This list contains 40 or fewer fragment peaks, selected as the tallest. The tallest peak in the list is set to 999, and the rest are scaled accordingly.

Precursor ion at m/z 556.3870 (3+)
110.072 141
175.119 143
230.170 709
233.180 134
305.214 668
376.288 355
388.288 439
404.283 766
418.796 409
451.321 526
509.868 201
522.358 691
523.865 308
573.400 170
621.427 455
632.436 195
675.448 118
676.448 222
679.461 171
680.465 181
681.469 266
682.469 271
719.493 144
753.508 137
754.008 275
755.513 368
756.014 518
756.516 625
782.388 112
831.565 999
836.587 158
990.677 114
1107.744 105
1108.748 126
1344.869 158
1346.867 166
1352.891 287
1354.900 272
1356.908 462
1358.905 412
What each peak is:
831.565 y5
404.283 b1
522.358 y2
305.214 intact tag
451.321 y1
621.427 y3
418.796 b2(2+)
376.288 a1
523.865 b4(2+)
632.436 y6(2+)
573.400 b5(2+)
836.587 b2
Suggested sequence: [+304.2071]-VK[+304.2071]PIVAK[+304.2071], 0.99
Molecular formula: C60[13C]21H142N12[15N]6O17 | Theoretical neutral mass: 1666.1327 Da | Precursor error: +3.9 ppm | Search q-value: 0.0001 | Species: Mus musculus | Precursor neutral mass: 1666.139 Da

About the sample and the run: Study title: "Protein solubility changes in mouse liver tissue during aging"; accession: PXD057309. The sample under study is from Mus musculus. Experimental condition: run type: fraction series; material: liver; fraction: 15. Digested with trypsin. Note that the data were acquired on Orbitrap Exploris 480 with HCD fragmentation.